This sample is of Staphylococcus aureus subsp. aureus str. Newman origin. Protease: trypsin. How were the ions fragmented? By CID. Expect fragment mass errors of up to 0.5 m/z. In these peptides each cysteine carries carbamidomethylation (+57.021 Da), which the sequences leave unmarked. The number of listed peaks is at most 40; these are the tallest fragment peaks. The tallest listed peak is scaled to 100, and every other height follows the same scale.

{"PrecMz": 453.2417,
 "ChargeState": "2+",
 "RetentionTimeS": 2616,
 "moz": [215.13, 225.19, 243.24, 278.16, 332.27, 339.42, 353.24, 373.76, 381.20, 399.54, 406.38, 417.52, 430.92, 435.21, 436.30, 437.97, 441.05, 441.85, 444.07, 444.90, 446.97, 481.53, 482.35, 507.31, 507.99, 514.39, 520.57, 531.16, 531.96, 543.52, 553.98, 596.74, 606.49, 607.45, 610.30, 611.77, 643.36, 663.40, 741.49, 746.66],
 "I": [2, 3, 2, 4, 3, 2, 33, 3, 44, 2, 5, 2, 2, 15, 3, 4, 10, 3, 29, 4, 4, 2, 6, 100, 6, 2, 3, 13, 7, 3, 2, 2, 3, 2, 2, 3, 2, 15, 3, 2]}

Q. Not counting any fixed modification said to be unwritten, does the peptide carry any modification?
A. None to report.

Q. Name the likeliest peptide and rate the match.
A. ELGVTQMK
How sure: near certain
Other possibilities: none found

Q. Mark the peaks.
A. 507.31 (y4) | 381.20 (b4-H2O) | 444.07 (prec-H2O^2+) | 663.40 (y6) | 482.35 (b5-H2O) | 406.38 (y3) | 278.16 (y2) | 741.49 (b7-H2O) | 606.49 (y5) | 332.27 (y6^2+) | 225.19 (b2-H2O) | 243.24 (b2) | 610.30 (b6-H2O) | 215.13 (a2)

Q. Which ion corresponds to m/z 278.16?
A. The signal at m/z 278.16 is annotated y2: the last 2 residues (MK), charge 1+.

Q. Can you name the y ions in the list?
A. y2, y3, y4, y5 and y6.